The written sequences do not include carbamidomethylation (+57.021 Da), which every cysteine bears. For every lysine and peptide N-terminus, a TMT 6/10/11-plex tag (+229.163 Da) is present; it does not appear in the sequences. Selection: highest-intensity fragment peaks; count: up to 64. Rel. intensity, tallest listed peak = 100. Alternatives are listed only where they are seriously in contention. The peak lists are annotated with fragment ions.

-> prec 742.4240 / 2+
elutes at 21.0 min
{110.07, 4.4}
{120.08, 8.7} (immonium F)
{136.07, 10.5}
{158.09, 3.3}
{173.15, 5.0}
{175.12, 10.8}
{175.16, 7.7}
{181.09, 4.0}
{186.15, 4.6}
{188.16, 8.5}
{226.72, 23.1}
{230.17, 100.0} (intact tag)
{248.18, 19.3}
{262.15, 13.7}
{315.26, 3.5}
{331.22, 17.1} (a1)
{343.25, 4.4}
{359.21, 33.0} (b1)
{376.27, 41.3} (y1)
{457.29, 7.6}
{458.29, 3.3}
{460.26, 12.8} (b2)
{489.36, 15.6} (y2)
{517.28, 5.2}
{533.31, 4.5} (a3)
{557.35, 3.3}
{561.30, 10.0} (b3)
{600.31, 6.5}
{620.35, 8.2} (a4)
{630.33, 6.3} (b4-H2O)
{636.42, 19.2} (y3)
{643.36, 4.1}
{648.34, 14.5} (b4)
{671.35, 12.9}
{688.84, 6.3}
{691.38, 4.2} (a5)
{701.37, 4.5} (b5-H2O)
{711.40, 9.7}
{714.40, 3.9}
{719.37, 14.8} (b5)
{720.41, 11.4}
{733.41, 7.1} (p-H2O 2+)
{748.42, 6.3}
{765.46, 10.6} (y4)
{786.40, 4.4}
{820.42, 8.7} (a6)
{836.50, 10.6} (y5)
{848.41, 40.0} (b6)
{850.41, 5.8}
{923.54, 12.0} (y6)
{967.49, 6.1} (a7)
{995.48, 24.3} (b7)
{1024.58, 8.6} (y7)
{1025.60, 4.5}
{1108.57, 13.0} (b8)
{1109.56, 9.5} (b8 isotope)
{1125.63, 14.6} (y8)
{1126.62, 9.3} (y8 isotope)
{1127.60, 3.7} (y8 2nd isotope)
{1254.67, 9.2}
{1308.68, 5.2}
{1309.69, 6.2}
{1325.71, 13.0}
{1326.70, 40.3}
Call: ETTSAEFLK
Conf.: 99%
Lower-ranked matches: n/a
Modifications: only the fixed ones
Mass error: -0.1 ppm
Explained intensity: 63%
Backbone bonds with an ion: 8 of 8
Observed mass: 1482.833 Da
Order not shown by the fragments: none

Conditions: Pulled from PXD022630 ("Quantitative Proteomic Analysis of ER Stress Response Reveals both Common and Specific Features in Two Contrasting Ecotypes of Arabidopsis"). The analysed material came from Arabidopsis thaliana. Experimental condition: material: whole seedlings. The digest was prepared with trypsin. For these measurements the instrument was Q Exactive and fragmentation was done by HCD.